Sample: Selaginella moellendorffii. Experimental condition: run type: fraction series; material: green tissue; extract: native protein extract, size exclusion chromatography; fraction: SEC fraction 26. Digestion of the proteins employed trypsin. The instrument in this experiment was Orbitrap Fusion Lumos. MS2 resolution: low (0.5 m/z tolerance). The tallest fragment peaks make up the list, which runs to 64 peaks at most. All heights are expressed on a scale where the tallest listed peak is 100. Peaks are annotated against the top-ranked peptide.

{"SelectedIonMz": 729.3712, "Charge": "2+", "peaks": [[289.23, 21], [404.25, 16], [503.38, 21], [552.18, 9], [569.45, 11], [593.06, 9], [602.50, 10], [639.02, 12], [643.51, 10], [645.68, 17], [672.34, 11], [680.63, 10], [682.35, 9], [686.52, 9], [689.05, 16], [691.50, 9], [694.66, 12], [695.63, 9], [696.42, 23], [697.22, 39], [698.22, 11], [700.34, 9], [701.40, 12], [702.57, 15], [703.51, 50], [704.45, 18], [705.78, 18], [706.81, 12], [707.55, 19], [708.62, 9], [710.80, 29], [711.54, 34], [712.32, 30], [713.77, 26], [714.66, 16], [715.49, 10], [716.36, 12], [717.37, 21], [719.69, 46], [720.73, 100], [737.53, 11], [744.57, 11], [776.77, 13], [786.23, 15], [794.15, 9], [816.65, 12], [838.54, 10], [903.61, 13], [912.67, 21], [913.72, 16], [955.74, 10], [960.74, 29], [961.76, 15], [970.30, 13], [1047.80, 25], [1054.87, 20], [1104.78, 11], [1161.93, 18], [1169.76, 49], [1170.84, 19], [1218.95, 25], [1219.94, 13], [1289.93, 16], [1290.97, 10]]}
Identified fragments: {"y_2 +NR": 289.23, "y_3 +D": 404.25, "y_4 +V": 503.38, "y_5 +V": 602.50, "y_6 +T": 703.51, "y_7 +L": 816.65, "y_8 +S": 903.61, "y_9 +G": 960.74, "y_10 +S": 1047.80, "y_11 +G": 1104.78, "y_12 +G": 1161.93, "y_13 +G": 1218.95, "y_14 +A": 1289.93, "y_14++": 645.68, "b_12": 955.74, "b_13 +V": 1054.87, "b_14 +D": 1169.76, "y_6-NH3": 686.52, "b_10-H2O": 737.53, "b_11-H2O": 838.54, "prec-H2O++": 720.73, "y_6 M+1": 704.45, "y_9 M+1": 961.76, "b_14 M+1": 1170.84, "y_13 M+1": 1219.94, "y_14 M+1": 1290.97}
Likeliest peptide: PAAGGGSGSLTVVDNR (0.99)
Formula: C59H100N20O23
Calculated mass: 1456.7270 Da
Mass error: +0.6 ppm
Intensity explained: 48%
Observed mass: 1456.728 Da
Order not shown by the fragments: P1-A2, N15-R16